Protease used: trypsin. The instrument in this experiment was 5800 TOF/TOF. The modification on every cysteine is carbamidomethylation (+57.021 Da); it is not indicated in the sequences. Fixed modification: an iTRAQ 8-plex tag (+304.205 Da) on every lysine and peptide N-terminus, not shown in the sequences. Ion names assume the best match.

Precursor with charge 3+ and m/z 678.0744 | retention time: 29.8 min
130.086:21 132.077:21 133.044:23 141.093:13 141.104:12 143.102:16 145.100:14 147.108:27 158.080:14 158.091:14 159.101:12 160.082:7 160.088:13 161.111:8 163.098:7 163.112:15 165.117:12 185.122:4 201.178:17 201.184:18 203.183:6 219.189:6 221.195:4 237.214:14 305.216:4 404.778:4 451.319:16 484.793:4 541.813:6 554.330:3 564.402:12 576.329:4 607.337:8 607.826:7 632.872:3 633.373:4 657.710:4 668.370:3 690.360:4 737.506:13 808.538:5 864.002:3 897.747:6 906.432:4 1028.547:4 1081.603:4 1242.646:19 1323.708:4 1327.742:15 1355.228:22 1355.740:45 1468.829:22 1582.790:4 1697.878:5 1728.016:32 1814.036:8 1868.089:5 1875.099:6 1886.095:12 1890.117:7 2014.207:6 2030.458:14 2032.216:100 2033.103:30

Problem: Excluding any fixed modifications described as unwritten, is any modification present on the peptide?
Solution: None.

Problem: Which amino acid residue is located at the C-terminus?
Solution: Lysine (K)

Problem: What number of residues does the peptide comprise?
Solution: The peptide is 9 residues long.

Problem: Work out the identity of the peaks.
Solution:
mz,ion
451.32,y1
564.40,y2
737.51,b1
808.54,b2
404.78,b2(2+)
484.79,b3(2+)
541.81,b4(2+)
1242.65,b5
1355.74,b6
1468.83,b7
1327.74,a6
2032.22,precursor
133.04,imm. C(cam)

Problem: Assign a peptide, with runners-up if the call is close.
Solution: KACNCLLLK (confident)

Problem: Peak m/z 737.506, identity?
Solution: Assignment for m/z 737.506: b1, i.e. the first residue (K), charge 1+.

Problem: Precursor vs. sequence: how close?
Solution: Theoretical m/z 678.0773; mass error -4.3 ppm.

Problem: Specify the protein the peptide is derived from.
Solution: Gamma-enolase (Eno2, P17183), residues 335 to 343; the same sequence is also encoded elsewhere (other genes: 1).